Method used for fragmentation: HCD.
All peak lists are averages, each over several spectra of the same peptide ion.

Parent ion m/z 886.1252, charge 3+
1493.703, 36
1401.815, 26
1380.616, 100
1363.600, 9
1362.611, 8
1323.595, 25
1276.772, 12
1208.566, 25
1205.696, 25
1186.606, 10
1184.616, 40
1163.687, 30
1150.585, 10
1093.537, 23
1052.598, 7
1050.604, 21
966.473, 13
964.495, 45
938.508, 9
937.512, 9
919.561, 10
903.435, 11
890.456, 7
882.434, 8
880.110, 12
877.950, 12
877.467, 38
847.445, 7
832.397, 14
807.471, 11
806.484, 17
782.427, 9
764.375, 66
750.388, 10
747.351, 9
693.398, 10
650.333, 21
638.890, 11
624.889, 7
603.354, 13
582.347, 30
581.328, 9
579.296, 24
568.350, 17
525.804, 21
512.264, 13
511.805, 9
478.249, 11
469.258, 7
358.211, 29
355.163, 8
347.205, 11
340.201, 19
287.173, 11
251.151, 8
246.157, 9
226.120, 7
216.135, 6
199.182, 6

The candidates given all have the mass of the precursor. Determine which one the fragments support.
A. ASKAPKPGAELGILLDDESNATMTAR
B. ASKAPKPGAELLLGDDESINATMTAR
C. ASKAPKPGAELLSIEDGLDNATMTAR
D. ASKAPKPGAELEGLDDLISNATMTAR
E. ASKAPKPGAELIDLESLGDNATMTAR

B, namely ASKAPKPGAELLLGDDESINATMTAR. The matched b and y ions number 13 for A, 25 for B, 16 for C, 13 for D and 16 for E.

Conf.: 99%
Ion assignments: 216.135 [SK internal] | 226.120 [PGA internal] | 246.157 [y2] | 287.173 [b3] | 340.201 [b4-H2O] | 347.205 [y3] | 355.163 [PGAE internal] | 358.211 [b4] | 469.258 [b10++] | 478.249 [y4] | 525.804 [b11++] | 579.296 [y5] | 581.328 [PGAELL internal] | 582.347 [b12++] | 638.890 [b13++] | 650.333 [y6] | 747.351 [y14++] | 764.375 [y7] | 782.427 [b16++] | 877.467 [y8] | 937.512 [b10] | 938.508 [b10 iso1] | 964.495 [y9] | 1050.604 [b11] | 1093.537 [y10] | 1163.687 [b12] | 1208.566 [y11] | 1276.772 [b13] | 1323.595 [y12] | 1362.611 [y13-H2O] | 1363.600 [y13-NH3] | 1380.616 [y13] | 1493.703 [y14]